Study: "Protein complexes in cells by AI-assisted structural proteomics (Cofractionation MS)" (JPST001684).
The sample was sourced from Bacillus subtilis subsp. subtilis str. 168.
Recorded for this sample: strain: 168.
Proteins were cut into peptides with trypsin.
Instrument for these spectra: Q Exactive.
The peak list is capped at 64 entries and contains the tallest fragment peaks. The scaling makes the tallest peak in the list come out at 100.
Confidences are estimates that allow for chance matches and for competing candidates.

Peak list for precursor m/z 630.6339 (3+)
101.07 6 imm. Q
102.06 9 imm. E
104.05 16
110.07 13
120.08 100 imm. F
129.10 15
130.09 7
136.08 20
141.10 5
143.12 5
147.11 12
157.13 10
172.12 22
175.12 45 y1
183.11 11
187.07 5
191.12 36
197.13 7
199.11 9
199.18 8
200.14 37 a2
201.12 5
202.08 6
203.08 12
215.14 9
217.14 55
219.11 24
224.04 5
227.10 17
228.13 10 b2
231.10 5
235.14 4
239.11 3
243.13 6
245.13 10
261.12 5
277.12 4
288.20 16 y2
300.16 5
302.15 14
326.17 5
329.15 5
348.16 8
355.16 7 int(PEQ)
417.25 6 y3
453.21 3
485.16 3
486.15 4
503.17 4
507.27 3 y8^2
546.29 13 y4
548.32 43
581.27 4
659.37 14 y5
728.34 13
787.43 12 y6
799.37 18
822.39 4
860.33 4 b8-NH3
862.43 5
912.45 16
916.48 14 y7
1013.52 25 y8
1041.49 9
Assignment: NINSGEDFPEQLEELR - 0.99
Mods: none | Elemental formula: C80H124N22O31 | Calculated mass: 1888.8803 Da | Mass error: -0.2 ppm | Matched intensity: 38% | Bond coverage: 9 of 15 | Source protein: Uncharacterized protein YvbT (yvbT, O32254) | Location: 130-145 | Organism: Bacillus subtilis | Order not fixed by the main ion series: N1-I2, N3-F8